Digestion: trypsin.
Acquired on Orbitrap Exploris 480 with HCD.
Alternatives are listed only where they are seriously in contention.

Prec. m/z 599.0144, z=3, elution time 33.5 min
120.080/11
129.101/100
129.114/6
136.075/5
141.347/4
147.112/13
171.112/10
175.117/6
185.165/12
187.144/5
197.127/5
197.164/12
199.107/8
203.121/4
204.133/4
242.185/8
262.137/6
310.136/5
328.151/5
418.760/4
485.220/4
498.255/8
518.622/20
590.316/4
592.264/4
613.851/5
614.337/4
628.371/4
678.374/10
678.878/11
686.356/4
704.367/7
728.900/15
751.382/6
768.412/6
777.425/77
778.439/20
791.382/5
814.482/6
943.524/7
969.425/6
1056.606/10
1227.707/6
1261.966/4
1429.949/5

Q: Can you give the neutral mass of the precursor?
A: It is 1794.021 Da, since (m/z − 1.00728) × 3 gives that value.

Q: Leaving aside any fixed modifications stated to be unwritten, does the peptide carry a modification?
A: None to report.

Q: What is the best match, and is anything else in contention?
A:
- KIPTEGLIESRPVIDK: 99%

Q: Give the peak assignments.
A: 129.10 y1-H2O | 129.11 imm R | 147.11 y1 | 242.19 b2 | 262.14 y2 | 310.14 int PTE-H2O | 328.15 int PTE | 498.26 int PTEGL | 518.62 y14+++ | 613.85 y11++ | 678.37 y12++ | 678.88 y12++ isotope | 728.90 y13++ | 768.41 y14-H2O++ | 777.43 y14++ | 814.48 y7 | 943.52 y8 | 1056.61 y9